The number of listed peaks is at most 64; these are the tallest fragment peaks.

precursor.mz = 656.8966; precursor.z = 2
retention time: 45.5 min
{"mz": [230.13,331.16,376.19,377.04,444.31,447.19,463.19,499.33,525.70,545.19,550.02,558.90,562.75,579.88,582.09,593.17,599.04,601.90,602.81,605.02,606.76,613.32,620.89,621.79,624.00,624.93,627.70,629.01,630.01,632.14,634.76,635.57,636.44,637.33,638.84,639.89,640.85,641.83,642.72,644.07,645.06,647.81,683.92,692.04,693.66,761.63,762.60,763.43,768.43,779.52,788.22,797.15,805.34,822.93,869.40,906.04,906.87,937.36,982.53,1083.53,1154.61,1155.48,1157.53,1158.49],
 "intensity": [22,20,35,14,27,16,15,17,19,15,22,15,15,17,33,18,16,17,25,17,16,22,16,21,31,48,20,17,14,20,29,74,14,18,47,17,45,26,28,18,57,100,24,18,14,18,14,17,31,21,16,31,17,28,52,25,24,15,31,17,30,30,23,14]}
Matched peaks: y1 at 376.19; y2 at 463.19; y5 at 768.43; y6 at 869.40; y7 at 982.53; b1 at 331.16; b2 at 444.31; b3 at 545.19; b5 at 763.43; b7 at 937.36; prec-H2O 2+ at 647.81
Best match: (tmt)-TITFASSK(tmt) [secure, 99%]
Elemental formula: C54[13C]8H103N11[15N]2O17
Calculated monoisotopic mass: 1311.7804 Da
Explained intensity: 22%
Bond coverage: 6 of 7
Residues the ladder does not order: F4-A5

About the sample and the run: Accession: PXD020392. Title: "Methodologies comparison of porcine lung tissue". The specimen is from Sus scrofa domesticus. The study compares lung proteomes of control pigs and pigs that breathed hydrogen sulfide, using this as a test case for MS2, SPS-MS3 and real-time-search MS3 acquisition of TMT-labelled peptides. All conditions are pooled in one TMT 11-plex, so each run holds a mix of control and H2S samples and differs only in acquisition method. The digestion used trypsin. Instrument = Orbitrap Fusion Lumos; fragmentation = CID. Fragment masses are of low resolution, good to about 0.5 m/z.